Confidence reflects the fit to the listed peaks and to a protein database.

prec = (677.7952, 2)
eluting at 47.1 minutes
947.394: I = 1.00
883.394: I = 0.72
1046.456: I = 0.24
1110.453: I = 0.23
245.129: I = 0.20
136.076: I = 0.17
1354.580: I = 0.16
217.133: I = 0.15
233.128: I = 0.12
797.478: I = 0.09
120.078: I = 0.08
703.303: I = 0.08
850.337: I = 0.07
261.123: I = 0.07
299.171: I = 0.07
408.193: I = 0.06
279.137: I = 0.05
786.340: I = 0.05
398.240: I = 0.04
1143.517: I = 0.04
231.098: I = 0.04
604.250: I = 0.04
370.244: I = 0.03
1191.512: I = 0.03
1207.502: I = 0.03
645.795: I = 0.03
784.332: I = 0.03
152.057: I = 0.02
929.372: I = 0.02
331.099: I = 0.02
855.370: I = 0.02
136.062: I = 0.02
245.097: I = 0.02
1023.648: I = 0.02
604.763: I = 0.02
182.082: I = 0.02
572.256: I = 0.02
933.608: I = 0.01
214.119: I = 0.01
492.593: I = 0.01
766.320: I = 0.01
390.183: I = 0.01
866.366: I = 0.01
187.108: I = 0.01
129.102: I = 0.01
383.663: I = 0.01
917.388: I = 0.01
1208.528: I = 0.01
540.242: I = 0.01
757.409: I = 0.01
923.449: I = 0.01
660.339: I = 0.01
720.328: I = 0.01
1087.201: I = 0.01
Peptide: FPYPM(ox)YSRDY
Reliability: 99%
Formula: C64H83N13O18S; Theoretical neutral mass: 1353.5700 Da; Bonds covered: 7 of 9; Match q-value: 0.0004; Protein: StAR-related lipid transfer protein 7, mitochondrial (STARD7, Q9NQZ5)
Peak annotations:
mz,ion
182.082,y1 +Y
540.242,y4 +SRD
703.303,y5 +Y
850.337,y6 +M(ox)
947.394,y7 +P
1110.453,y8 +Y
1207.502,y9 +P
604.250,y9 2+
245.129,b2 +FP
408.193,b3 +Y
786.340,y6-CH4SO
883.394,y7-CH4SO
929.372,y7-H2O
1046.456,y8-CH4SO
1143.517,y9-CH4SO
572.256,y9-CH4SO 2+
390.183,b3-H2O
217.133,a2
645.795,precursor-CH4SO 2+
1354.580,precursor
233.128,int. PY-CO
245.097,int. PM(ox)
261.123,int. PY
766.320,int. PM(ox)YSRD
120.078,imm. F
136.076,imm. Y

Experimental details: Sample species: Homo sapiens. Conditions of this sample: strain: C1R.B*35:01; material: B-lymphoblastoid cells; genotype: transfected with HLA-B*35:01; treatment: uninfected; extract: HLA class I peptides immunopurified with W6/32 antibody; fraction: pool 2. Peptides analyzed as is, no protease digest. The measurements were made on Q Exactive.